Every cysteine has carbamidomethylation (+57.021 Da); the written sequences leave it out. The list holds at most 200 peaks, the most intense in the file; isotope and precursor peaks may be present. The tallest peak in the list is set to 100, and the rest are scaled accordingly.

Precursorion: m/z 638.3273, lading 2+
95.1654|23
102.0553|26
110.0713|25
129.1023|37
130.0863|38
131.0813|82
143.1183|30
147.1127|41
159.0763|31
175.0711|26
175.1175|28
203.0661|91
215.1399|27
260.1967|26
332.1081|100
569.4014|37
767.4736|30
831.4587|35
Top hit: SDEIDM[Oxidation]PVLLK (99%)
Chemical formula: C55H94N12O20S
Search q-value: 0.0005
Neutral mass: 1274.640 Da
Assignments:
| m/z | ion |
|---|---|
| 102.0553 | immonium E |
| 129.1023 | y1-H2O+ |
| 130.0863 | y1-NH3+ |
| 147.1127 | y1+ |
| 175.0711 | a2+ |
| 203.0661 | b2+ |
| 260.1967 | y2+ |
| 332.1081 | b3+ |
| 569.4014 | y5+ |
| 831.4587 | y7+ |

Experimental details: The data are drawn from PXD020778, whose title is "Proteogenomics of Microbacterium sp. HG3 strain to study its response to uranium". organism=Microbacterium sp. Sample details: strain: HG3. The sample was digested using trypsin. Source instrument: Q Exactive HF.